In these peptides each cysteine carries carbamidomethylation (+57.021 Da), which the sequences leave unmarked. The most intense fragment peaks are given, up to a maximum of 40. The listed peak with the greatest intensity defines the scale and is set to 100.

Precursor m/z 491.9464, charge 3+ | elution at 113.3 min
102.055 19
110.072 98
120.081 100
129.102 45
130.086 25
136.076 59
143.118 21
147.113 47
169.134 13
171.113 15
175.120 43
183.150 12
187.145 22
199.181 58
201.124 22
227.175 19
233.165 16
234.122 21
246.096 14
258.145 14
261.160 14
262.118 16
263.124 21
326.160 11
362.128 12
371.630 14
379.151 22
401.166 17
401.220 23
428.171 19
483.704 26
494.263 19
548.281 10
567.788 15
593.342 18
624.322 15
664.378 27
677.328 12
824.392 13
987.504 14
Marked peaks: y1 +R (175.12), y4 +VYG (494.26), y5 +V (593.34), y6 +A (664.38), y7^2 +H (401.22), y9 +GE (987.50), y10^2 +F (567.79), y11^2 +L (624.32), b2 +II (227.18), a2 (199.18), internal AV-28 (143.12), internal AV (171.11), internal LF-28 (233.17), internal LF (261.16), Imm-E (102.06), Imm-H (110.07), Imm-F (120.08), Imm-Y (136.08)
Rank 1: IILFGEHAVVYGR
Match confidence: 99%
Modifications: none | Calculated mass: 1472.8140 Da | Share of listed intensity explained: 58% | Bond coverage: 8 of 12 | Species: Caenorhabditis elegans

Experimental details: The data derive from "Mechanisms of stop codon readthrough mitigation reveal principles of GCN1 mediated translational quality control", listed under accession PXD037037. The study's record names Caenorhabditis elegans and Homo sapiens. Digestion enzyme: trypsin. Run on Q Exactive HF, fragmented with HCD.